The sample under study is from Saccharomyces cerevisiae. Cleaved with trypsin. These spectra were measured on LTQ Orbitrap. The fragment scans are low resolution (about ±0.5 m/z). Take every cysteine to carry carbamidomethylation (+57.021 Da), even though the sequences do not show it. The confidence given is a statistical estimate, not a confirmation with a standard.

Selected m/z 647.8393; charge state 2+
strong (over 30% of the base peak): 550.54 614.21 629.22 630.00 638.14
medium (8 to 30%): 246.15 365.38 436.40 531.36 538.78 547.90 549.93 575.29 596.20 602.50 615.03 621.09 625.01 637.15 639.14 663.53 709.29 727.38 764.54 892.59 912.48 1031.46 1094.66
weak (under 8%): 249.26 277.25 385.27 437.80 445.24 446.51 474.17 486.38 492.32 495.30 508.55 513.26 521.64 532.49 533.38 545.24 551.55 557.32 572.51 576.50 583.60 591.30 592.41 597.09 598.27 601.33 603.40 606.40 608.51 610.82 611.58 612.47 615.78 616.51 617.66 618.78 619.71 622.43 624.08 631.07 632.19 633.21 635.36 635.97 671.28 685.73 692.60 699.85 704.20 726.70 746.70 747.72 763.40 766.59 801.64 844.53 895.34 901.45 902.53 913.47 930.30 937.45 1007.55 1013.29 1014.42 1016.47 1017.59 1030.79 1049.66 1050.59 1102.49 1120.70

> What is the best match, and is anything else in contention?
EASDQTINALAR[+6.0201]
Reliability: confident, 99%

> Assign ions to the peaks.
y3 = 365.38, b4-H2O = 385.27, y4 = 436.40, b5-H2O = 513.26, b5 = 531.36, y10^2 = 547.90, y5 = 550.54, y5 M+1 = 551.55, y6 = 663.53, b7-H2O = 727.38, y7 = 764.54, y8 = 892.59, b9-H2O = 912.48, y9 = 1007.55, y10 = 1094.66

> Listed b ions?
b5.